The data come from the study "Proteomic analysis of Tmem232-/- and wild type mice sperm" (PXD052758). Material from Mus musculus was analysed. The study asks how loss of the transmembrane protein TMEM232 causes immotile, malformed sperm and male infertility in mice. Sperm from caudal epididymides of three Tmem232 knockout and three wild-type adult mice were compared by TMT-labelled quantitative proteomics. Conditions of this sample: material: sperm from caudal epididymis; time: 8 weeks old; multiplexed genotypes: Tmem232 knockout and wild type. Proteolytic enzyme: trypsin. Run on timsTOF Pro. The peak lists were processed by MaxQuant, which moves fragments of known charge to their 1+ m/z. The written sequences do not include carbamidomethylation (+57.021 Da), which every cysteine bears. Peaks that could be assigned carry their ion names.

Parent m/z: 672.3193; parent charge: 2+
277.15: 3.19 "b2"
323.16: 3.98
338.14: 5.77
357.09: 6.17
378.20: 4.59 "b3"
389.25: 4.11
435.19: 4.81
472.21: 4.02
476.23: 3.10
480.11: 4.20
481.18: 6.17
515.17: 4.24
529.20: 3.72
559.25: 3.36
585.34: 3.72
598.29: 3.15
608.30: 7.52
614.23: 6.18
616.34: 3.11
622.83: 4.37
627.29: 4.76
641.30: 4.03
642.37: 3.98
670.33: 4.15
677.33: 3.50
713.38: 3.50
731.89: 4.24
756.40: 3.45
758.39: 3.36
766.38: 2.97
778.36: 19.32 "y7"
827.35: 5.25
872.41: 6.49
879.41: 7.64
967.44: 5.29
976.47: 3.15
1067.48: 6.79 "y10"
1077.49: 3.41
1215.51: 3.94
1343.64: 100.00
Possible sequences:
1) LYTSTPMGCSVK | 0.90
Modifications: only the fixed ones | Calculated monoisotopic mass: 1342.6261 Da | Cleavages seen: 3 of 11 | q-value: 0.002 | Species: Mus musculus | Order not fixed by the main ion series: L1-Y2, S4-T5, P6-K12